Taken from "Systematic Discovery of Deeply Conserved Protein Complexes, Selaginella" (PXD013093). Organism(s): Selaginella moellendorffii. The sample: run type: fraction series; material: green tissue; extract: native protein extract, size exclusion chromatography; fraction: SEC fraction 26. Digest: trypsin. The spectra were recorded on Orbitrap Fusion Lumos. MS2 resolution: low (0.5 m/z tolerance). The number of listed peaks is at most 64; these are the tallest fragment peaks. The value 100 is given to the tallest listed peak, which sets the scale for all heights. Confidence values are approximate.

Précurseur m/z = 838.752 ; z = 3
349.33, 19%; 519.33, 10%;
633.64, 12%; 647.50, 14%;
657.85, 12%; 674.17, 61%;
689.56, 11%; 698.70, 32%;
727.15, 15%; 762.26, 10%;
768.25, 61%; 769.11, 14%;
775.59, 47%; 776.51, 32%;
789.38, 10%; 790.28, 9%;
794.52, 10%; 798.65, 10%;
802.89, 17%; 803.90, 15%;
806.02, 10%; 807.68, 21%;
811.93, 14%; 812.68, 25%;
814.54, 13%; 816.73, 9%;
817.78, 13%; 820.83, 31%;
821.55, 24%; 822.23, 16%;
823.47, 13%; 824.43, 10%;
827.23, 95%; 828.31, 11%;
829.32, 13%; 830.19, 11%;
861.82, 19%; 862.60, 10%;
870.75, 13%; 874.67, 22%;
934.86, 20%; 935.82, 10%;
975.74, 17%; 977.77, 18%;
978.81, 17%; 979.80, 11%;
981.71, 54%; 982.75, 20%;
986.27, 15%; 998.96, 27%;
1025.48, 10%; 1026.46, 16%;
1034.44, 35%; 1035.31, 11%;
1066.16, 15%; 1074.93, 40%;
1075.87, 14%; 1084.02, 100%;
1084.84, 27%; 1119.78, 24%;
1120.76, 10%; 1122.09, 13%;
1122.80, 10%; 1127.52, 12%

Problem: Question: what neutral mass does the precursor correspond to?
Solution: The expression (m/z − 1.00728) × 3 evaluates to 2513.234 Da.

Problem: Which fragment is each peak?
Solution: y3 +SDK at 349.33, y5 +AV at 519.33, y6 +Q at 647.50, y7 +Q at 775.59, y8 +V at 874.67, y9 +T at 975.74, y11 +GS at 1119.78, y15++ at 789.38, y16++ +G at 817.78, b13++ at 698.70, b14++ +G at 727.15, b16++ +ST at 820.83, b17++ +V at 870.75, b18++ +Q at 934.86, b20++ +QA at 1034.44, b21++ +V at 1084.02, b22++ +S at 1127.52, b21-H2O++ at 1074.93, y11 isotope at 1120.76

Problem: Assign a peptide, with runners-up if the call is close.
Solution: SAITEEHIGSQLEGSTVQQAVSDK
Reliability: secure

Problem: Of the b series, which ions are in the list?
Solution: b13, b14, b16, b17, b18, b20, b21 and b22.

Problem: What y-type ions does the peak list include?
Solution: y3, y5, y6, y7, y8, y9, y11, y15 and y16.